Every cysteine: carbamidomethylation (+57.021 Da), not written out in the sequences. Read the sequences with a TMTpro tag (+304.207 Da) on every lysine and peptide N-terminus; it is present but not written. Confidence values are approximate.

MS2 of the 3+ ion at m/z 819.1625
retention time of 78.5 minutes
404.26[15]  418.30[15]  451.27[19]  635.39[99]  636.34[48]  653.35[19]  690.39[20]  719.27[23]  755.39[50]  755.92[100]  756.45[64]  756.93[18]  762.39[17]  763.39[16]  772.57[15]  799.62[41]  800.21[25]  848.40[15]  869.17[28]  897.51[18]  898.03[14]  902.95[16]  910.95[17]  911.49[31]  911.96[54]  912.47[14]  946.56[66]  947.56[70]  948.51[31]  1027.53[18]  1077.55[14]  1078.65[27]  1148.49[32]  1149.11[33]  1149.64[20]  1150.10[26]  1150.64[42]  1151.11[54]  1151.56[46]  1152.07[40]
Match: VCVVSVEKPTLPSK
Posterior probability: 99%
Formula: C92[13C]21H194N20[15N]6O30S; Calculated monoisotopic mass: 2454.4702 Da; Explained intensity: 34%; Bonds covered: 7 of 13; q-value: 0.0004; Taxon: Homo sapiens; Residues whose order the peaks leave open: C2-V3, S5-E7, P9-L11, P12-S13
Labelled peaks: b1 = 404.26, y1 = 451.27, y3 = 635.39, y3 iso1 = 636.34, y7²⁺ = 690.39, b8²⁺ = 755.92, b4 = 762.39, y11²⁺ = 897.51, b11²⁺ = 911.49, y6 = 946.56, b7 = 1077.55

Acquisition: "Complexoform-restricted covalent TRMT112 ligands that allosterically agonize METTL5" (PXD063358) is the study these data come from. Biological source: Homo sapiens. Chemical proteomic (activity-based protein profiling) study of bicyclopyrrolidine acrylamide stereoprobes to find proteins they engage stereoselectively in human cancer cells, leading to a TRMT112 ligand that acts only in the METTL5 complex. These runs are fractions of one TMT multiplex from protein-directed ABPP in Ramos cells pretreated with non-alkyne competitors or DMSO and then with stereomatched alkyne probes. Conditions of this sample: strain: Ramos; material: cells; extract: streptavidin enrichment of probe-labelled proteins (protein-directed ABPP); method: TMT multiplex, MS3, Orbitrap; multiplexed conditions: DMSO or competitors FWG-1A, FWG-1B, FWG-2A, FWG-2B (50 µM, 3 h) followed by alkyne probes FWG-3A, FWG-3B, FWG-4A, FWG-4B (10 µM, 1 h); fraction: 10. Digestion was done with trypsin. Fragmentation method: CID. Fragment m/z values are accurate only to about 0.5.